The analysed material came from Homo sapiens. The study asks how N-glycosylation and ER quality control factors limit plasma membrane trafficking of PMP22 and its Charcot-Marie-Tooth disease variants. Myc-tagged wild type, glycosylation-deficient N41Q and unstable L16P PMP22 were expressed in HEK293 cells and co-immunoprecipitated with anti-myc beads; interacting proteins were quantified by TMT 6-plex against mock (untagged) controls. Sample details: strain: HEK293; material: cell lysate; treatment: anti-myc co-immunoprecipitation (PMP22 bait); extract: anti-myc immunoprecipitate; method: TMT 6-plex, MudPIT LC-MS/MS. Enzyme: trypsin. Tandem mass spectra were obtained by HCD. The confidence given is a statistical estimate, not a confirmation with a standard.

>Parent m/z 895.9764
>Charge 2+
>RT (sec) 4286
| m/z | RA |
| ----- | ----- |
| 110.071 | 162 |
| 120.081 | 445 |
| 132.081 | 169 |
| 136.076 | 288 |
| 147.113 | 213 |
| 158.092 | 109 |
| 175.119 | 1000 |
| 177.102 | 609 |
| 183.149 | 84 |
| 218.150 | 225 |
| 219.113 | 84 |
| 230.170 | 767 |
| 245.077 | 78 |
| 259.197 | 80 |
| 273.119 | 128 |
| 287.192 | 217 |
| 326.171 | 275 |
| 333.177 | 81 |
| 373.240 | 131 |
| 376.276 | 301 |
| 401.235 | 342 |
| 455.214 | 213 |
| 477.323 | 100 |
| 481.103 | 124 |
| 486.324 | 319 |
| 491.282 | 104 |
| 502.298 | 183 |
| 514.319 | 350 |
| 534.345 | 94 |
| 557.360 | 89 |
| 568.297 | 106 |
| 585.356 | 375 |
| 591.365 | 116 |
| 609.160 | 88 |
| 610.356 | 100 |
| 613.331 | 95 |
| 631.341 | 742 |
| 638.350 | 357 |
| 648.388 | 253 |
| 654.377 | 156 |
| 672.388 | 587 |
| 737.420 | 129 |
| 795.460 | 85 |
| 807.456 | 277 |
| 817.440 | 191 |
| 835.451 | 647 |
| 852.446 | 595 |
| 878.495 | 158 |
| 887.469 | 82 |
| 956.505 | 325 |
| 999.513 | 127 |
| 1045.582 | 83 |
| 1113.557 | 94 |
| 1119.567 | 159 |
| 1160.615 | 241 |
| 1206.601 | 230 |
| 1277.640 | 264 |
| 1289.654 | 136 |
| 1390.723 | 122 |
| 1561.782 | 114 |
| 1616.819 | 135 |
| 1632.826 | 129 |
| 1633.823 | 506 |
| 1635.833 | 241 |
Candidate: (tmt)-GNLASYPIDELVDR
Probability: 99%
Protein match: Threonylcarbamoyladenosine tRNA methylthiotransferase (CDKAL1, Q5VV42)
Protein positions: 228-241
Neutral mass: 1789.938 Da
Residues whose order the peaks leave open: P7-I8, L11-D13
Fragment ions: 136.076 (Y immonium); 158.092 (y1-NH3); 175.119 (y1); 230.170 (tag ion); 245.077 (DE internal); 259.197 (a1); 273.119 (y2-NH3); 287.192 (b1); 326.171 (PID internal); 373.240 (a2); 401.235 (b2); 455.214 (PIDE internal); 486.324 (a3); 502.298 (y4); 514.319 (b3); 557.360 (a4); 568.297 (PIDEL internal); 585.356 (b4); 613.331 (y5-H2O); 631.341 (y5); 654.377 (b5-H2O); 672.388 (b5); 807.456 (a6); 817.440 (b6-H2O); 835.451 (b6); 887.469 (precursor-NH3 2+); 956.505 (y8); 1045.582 (b8); 1119.567 (y9); 1160.615 (b9); 1206.601 (y10); 1277.640 (y11); 1289.654 (b10); 1390.723 (y12)